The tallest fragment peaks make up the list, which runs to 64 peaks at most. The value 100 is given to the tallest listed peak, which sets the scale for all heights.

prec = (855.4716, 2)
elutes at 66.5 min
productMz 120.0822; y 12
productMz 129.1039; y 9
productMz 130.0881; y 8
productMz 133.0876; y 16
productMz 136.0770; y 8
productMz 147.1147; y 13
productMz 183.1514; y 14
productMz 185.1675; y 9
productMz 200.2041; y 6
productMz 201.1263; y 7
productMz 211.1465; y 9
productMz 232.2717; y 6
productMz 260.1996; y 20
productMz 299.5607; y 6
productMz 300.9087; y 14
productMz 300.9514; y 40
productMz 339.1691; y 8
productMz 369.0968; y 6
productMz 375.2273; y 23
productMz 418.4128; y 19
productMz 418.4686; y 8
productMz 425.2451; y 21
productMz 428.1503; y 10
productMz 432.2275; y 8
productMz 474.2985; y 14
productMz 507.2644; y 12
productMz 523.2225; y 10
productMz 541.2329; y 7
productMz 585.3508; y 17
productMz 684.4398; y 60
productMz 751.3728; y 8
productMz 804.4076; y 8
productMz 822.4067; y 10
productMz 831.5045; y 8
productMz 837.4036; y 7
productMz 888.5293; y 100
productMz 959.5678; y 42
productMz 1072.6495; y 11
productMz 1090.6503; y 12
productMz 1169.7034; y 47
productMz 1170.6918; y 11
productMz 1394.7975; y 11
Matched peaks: 147.11 y1; 260.20 y2; 375.23 y3; 474.30 y4; 684.44 y6; 831.50 y7; 888.53 y8; 959.57 y9; 1072.65 y10; 1169.70 y11; 585.35 y11(2+); 1394.80 y14; 541.23 b6; 751.37 b8; 822.41 b9; 129.10 y1-18; 130.09 y1-17; 523.22 b6-18; 804.41 b9-18; 183.15 int. PL-28; 201.13 int. SL; 211.15 int. PL; 339.17 int. LN(-17.03)AG; 425.25 int. PLVD; 120.08 immonium F
Rank 1: DSLN(-17.03)AGPLAGFPLVDLK, 70%

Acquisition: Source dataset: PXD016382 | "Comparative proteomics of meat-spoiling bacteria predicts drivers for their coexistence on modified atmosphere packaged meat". The sample: material: bacterial cells; medium: meat simulation medium; time: exponential growth phase. Proteolysis was carried out with trypsin. MS2 spectra: HCD, acquired on Q Exactive HF-X.